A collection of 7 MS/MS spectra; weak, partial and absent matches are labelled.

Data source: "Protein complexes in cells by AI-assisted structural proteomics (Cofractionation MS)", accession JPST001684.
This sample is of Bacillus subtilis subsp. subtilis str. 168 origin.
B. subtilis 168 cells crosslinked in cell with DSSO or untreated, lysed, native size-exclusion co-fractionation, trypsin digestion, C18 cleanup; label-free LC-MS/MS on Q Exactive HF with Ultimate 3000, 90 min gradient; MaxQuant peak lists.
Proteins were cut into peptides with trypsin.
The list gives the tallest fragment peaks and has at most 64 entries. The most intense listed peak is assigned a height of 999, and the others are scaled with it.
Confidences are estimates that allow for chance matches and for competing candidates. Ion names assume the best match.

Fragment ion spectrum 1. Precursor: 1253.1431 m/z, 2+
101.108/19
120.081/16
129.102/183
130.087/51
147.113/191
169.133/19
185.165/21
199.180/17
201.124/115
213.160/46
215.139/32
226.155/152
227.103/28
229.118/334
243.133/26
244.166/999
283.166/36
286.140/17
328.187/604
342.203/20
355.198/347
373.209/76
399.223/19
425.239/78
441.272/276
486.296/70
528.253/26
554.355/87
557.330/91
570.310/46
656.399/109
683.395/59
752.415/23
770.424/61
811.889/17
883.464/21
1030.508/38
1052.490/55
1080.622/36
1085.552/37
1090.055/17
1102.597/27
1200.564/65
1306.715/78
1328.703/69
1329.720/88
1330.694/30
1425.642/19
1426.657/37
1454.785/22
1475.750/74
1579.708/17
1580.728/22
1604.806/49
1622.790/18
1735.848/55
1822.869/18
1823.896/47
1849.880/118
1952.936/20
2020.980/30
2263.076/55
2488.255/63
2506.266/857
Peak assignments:
y1: 147.113
y2: 244.166
y3: 373.209
y4: 486.296
y5: 557.330
y6: 656.399
y10: 1102.597
y12: 1328.703
y13: 1475.750
y14: 1604.806
y15: 1735.848
y16: 1822.869
b2: 229.118
b3: 328.187
b4: 441.272
b5: 554.355
b6: 683.395
b7: 770.424
b9: 1030.508
b16: 1849.880
y1-H2O: 129.102
y1-NH3: 130.087
y2-H2O: 226.155
y3-H2O: 355.198
b7-H2O: 752.415
b8-H2O: 883.464
a2: 201.124
LV-CO internal: 185.165
LV internal: 213.160
LE-CO internal: 215.139
PE internal: 227.103
LE internal: 243.133
Imm-K: 101.108
Imm-F: 120.081
Leading candidate: DLVILESMEFPEPVIDVAIEPK with a sodium ion in place of a proton (+21.982 Da) (unlocalised)
Confidence in the match: 90%

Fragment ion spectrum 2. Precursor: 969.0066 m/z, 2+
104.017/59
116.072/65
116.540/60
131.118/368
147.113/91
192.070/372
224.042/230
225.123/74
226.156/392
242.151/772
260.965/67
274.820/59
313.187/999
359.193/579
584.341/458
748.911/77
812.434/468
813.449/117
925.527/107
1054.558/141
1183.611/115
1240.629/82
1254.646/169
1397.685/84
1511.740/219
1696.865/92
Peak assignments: nothing assigned
Leading candidate: unknown

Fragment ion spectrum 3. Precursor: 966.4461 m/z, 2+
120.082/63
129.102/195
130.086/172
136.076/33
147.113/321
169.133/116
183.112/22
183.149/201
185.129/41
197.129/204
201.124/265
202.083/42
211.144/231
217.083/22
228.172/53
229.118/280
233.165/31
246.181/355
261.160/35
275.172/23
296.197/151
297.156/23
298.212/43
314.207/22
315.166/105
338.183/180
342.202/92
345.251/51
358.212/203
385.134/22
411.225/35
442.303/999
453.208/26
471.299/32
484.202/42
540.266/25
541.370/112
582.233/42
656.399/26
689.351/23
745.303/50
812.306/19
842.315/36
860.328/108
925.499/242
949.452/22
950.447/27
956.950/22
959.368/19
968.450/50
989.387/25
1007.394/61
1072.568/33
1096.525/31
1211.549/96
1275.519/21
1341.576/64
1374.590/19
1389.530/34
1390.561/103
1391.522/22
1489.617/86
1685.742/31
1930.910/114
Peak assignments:
y1: 147.113
y2: 246.181
y3: 345.251
y4: 442.303
y5: 541.370
y6: 656.399
y9: 925.499
y10: 1072.568
y11: 1211.549
b2: 229.118
b3: 342.202
b7: 860.328
b8: 1007.394
b12: 1391.522
y1-H2O: 129.102
y1-NH3: 130.086
y2-H2O: 228.172
b4-H2O: 411.225
b5-H2O: 540.266
b7-H2O: 842.315
b8-H2O: 989.387
a2: 201.124
a3: 314.207
VP-CO internal: 169.133
VP internal: 197.129
SE internal: 217.083
VPV internal: 296.197
PGDD internal: 385.134
PGDDV internal: 484.202
Imm-F: 120.082
Imm-Y: 136.076
Leading candidate: DLLSEYDFPGDDVPVVK + an aluminium ion in place of three protons (+23.958 Da) (site open)
Confidence in the match: 90%

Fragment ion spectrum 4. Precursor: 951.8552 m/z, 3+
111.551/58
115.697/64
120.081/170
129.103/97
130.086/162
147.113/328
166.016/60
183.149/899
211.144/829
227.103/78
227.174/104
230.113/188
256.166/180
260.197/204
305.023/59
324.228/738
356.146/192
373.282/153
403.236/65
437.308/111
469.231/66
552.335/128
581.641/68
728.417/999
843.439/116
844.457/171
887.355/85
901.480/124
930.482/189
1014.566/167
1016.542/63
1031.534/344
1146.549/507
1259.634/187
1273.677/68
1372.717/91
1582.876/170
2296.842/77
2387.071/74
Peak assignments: nothing assigned
Leading candidate: not identified

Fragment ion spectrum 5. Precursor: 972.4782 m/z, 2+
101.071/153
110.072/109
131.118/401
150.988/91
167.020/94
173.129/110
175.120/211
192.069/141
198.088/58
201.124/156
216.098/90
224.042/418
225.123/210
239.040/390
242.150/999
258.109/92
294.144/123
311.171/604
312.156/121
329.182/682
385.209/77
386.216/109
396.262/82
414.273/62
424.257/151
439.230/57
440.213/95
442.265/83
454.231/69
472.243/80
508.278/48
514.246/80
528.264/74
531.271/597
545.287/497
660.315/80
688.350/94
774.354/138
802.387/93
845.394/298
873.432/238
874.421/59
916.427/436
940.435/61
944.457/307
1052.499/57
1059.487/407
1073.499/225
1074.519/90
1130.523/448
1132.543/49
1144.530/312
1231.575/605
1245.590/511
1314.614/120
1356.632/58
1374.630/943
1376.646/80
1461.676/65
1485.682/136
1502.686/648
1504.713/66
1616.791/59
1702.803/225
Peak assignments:
y1: 175.120
y4: 531.271
y5: 660.315
y6: 774.354
y7: 845.394
y8: 916.427
y9: 1059.487
y10: 1130.523
y11: 1231.575
y12: 1374.630
y13: 1502.686
y15: 1702.803
b2: 242.150
b3: 329.182
b4: 442.265
y4-NH3: 514.246
y12-H2O: 1356.632
b2-NH3: 225.123
b3-H2O: 311.171
b3-NH3: 312.156
b4-H2O: 424.257
a4: 414.273
SL-CO internal: 173.129
QS-H2O internal: 198.088
SL internal: 201.124
QS internal: 216.098
LQE[Methyl] internal: 385.209
SLQE[Methyl] internal: 472.243
Imm-Q: 101.071
Leading candidate: LQSLQE[Methyl]TAE[Methyl]AANEPMQR
Confidence in the match: 85%

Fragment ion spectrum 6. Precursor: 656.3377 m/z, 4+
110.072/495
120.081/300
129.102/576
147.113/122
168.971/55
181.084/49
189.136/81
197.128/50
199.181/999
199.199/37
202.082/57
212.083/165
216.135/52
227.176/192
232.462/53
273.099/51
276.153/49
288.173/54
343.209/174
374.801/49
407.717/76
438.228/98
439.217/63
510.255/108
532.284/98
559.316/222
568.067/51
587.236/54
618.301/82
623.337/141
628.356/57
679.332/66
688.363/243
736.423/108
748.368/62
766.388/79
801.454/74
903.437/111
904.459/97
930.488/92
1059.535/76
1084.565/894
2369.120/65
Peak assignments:
y1: 189.136
y3++: 216.135
y4: 559.316
y5: 688.363
y6: 801.454
y7: 930.488
y8: 1059.535
b4: 532.284
b6: 766.388
b7: 903.437
b10++: 618.301
b6-H2O: 748.368
Imm-H: 110.072
Imm-F: 120.081
Leading candidate: LRFDFSHFGQVTKEELEQIER[Methyl]
Confidence in the match: 55%
Competing matches: LRFDFSHFGQVTKEELEQIE[Methyl]R, 35%
Too few site-determining ions to place the modification firmly.

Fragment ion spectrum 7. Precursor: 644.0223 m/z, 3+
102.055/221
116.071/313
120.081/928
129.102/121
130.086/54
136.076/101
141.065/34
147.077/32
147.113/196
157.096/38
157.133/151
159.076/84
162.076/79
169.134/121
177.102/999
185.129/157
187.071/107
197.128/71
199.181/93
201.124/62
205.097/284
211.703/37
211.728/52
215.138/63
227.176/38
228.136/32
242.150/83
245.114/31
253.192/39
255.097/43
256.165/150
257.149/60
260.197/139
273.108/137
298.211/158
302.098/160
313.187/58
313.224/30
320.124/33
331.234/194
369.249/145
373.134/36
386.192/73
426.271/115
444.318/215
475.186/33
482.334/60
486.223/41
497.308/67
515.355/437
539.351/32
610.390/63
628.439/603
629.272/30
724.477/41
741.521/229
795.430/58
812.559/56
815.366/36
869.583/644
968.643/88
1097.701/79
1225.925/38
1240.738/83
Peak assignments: nothing assigned
Leading candidate: unknown